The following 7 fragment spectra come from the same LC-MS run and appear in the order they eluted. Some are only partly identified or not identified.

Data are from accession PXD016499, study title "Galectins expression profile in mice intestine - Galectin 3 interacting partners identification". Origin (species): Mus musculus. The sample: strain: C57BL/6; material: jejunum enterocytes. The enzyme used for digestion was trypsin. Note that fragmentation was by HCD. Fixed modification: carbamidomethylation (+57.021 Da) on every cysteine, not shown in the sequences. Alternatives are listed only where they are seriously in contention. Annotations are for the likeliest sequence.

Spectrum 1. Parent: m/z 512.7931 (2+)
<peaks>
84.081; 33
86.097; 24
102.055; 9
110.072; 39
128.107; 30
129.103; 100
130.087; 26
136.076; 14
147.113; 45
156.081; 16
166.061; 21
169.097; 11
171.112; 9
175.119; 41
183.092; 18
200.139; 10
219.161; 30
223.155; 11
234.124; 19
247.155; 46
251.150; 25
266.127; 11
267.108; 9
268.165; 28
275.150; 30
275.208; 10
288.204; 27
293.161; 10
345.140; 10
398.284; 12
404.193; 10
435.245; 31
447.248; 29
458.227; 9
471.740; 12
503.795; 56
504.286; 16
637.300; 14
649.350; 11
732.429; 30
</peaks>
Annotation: y1 at 147.113 | y2 at 275.208 | y6 at 732.429 | y7++ at 435.245 | b2 at 293.161 | b5 at 637.300 | y1-H2O at 129.103 | y1-NH3 at 130.087 | b2-H2O at 275.150 | b3-H2O at 404.193 | a1 at 128.107 | int. ETN at 345.140 | int. ETNL at 458.227 | immonium K-NH3 at 84.081 | immonium L/I at 86.097 | immonium E at 102.055 | immonium H at 110.072
Interpretation: (+42.01)-IHETNLKK
Reliability: 90%
Monoisotopic mass: 1023.5713 Da
Cleavages seen: 5 of 7
Species: Mus musculus

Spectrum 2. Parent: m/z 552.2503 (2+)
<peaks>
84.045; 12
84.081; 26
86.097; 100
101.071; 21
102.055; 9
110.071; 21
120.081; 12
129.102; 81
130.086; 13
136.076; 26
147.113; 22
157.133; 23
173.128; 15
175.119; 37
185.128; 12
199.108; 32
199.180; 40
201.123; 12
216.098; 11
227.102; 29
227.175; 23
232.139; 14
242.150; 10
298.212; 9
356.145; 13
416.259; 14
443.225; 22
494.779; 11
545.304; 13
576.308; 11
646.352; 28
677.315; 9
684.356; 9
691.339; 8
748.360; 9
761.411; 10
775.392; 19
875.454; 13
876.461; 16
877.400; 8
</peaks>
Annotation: y1 at 175.119 | y5 at 677.315 | y6 at 748.360 | y7 at 877.400 | b2 at 227.102 | b3 at 356.145 | y6-CH4SO at 684.356 | a2 at 199.108 | immonium E-H2O at 84.045 | immonium E at 102.055 | immonium H at 110.071 | immonium F at 120.081
Interpretation: (+26.02)-EAEAAM(+15.99)FHR
Reliability: 80%
Other candidates: (+26.02)-EAEAAMFH(+15.99)R, probability 5%
Positional isomers that this scan does not fully resolve.
Species: Mus musculus

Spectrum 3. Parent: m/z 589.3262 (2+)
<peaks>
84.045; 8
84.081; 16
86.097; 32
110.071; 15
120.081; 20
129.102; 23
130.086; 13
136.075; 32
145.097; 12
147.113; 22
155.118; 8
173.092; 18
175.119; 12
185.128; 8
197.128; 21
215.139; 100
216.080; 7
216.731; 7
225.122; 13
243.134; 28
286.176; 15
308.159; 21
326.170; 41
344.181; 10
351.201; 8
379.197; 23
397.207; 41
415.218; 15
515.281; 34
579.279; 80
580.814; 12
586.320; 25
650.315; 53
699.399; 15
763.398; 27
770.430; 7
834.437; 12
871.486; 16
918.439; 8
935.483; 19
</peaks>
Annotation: none
Interpretation: unidentified

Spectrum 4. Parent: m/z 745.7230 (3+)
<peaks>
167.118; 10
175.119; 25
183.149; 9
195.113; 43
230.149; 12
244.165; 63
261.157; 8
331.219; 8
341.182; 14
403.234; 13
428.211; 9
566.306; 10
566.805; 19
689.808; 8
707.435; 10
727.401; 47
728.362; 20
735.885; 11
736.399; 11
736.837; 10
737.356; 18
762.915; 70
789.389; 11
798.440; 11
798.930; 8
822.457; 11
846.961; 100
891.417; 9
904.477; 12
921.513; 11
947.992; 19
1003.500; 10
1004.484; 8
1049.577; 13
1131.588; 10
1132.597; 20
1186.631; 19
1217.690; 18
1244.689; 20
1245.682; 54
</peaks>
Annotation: y1 at 175.119 | y6 at 822.457 | y7 at 921.513 | y8 at 1049.577 | y9 at 1186.631 | y12++ at 762.915 | y13++ at 798.440 | y14++ at 846.961 | y15++ at 904.477 | y16++ at 947.992 | b3 at 341.182 | b4 at 428.211 | y17-NH3++ at 1003.500 | b2-H2O at 195.113
Interpretation: (+42.01)-LGQSDPAPLQHQVDIYQKR
Reliability: 80%

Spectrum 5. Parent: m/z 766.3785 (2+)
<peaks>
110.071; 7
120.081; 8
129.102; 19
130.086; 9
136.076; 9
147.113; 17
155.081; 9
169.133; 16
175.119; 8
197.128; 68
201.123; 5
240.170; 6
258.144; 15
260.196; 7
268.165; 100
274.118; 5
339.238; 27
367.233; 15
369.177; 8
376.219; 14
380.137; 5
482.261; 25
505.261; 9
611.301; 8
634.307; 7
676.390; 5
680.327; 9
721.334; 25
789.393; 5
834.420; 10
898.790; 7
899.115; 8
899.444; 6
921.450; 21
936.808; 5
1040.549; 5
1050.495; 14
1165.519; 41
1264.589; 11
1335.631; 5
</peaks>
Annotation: y1 at 147.113 | y3 at 376.219 | y4 at 505.261 | y5 at 634.307 | y6 at 721.334 | y7 at 834.420 | y8 at 921.450 | y9 at 1050.495 | y10 at 1165.519 | y11 at 1264.589 | y12 at 1335.631 | b2 at 197.128 | b3 at 268.165 | b4 at 367.233 | b5 at 482.261 | b6 at 611.301 | y1-H2O at 129.102 | y1-NH3 at 130.086 | y2-NH3 at 258.144 | b7-H2O at 680.327 | a2 at 169.133 | a3 at 240.170 | a4 at 339.238 | int. SL at 201.123
Interpretation: (+26.02)-LGAVDESLSEETQK
Reliability: 90%
Monoisotopic mass: 1530.7413 Da
Cleavages seen: 11 of 13
Species: Mus musculus

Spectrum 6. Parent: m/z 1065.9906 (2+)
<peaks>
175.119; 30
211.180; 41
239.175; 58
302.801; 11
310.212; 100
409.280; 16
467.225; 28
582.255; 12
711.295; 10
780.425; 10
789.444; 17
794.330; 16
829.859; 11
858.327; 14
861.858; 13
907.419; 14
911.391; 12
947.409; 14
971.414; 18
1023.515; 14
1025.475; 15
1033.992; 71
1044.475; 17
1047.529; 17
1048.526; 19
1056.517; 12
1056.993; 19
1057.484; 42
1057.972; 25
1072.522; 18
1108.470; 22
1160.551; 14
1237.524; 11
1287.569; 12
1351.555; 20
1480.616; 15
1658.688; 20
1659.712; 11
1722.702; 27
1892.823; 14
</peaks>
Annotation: y1 at 175.119 | y3 at 467.225 | y4 at 582.255 | y5 at 711.295 | y6 at 858.327 | y7 at 971.414 | y8 at 1108.470 | y9 at 1237.524 | y10 at 1351.555 | y11 at 1480.616 | y13 at 1722.702 | y13++ at 861.858 | y14++ at 911.391 | y15 at 1892.823 | b2 at 239.175 | b3 at 310.212 | b4 at 409.280 | b7 at 780.425 | b9 at 1023.515 | b10 at 1160.551 | y6-CH4SO at 794.330 | y7-CH4SO at 907.419 | y8-CH4SO at 1044.475 | y13-CH4SO++ at 829.859 | a2 at 211.180 | p-CH4SO++ at 1033.992 | p-H2O++ at 1056.993 | p-NH3++ at 1057.484
Interpretation: (+26.02)-VLAVNQENEHLM(+15.99)EDYER
Reliability: 90%
Monoisotopic mass: 2129.9688 Da
Cleavages seen: 13 of 16
Species: Mus musculus

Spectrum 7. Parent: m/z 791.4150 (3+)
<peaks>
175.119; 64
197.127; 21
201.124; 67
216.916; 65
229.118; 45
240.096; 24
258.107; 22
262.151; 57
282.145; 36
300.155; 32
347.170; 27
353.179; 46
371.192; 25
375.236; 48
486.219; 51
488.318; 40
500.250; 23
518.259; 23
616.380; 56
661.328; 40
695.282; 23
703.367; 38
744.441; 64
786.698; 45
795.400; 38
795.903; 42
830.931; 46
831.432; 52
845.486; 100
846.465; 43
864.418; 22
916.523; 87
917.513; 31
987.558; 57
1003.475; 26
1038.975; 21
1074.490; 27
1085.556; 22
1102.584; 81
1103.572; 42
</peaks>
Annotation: y1 at 175.119 | y12++ at 703.367 | y15++ at 830.931 | b2 at 258.107 | b3 at 371.192 | b4 at 486.219 | b2-H2O at 240.096 | b3-H2O at 353.179 | int. PSP at 282.145 | y15++ isotope at 831.432
Interpretation: (+42.01)-NTLDLIAPSPADVQHWVQGLR
Reliability: 40%